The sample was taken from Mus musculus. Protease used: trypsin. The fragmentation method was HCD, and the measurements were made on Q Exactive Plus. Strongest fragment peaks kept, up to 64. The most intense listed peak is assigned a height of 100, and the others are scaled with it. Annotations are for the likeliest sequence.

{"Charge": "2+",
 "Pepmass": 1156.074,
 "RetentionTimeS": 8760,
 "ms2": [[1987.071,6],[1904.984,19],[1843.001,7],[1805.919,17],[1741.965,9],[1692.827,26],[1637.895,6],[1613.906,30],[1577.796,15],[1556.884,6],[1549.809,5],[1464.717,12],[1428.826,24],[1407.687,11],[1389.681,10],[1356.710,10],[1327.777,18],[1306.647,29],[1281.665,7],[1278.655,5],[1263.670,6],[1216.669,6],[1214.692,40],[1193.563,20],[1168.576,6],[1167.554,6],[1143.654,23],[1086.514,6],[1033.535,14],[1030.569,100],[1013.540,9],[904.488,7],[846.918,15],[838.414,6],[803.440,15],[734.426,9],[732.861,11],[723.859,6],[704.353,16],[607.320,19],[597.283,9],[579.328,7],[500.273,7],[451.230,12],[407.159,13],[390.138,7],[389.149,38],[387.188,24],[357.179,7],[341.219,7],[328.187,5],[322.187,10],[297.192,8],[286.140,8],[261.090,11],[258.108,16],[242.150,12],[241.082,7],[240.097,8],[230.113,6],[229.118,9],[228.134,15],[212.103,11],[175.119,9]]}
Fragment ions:
mz,ion
407.159,y3
242.150,b2
341.219,b3
607.320,b5
803.440,b7
904.488,b8
1033.535,b9
1193.563,b10
597.283,b10 2+
1306.647,b11
1407.687,b12
704.353,b12 2+
1464.717,b13
732.861,b13 2+
1577.796,b14
1692.827,b15
846.918,b15 2+
1805.919,b16
1904.984,b17
261.090,y2-H2O
389.149,y3-H2O
1389.681,b12-H2O
723.859,b13-H2O 2+
579.328,a5
1278.655,a11
1549.809,a14
228.134,int(QV)
229.118,int(VE)
230.113,int(QE-CO)
240.097,int(QE-H2O)
258.108,int(QE)
286.140,int(GLD)
328.187,int(DLV)
357.179,int(QVE)
387.188,int(TGLD)
Proposed peptides: {"LQVEHPVTEC(+57.02)ITGLDLVQEM": "99%"}
Monoisotopic mass: 2310.1236 Da; Backbone bonds with an ion: 14 of 19; Source protein: Propionyl-CoA carboxylase alpha chain, mitochondrial (Pcca, Q91ZA3); Residues: 350-369; Protein's organism: Mus musculus; Neutral mass: 2310.133 Da; Cleavage: one end was not made by the enzyme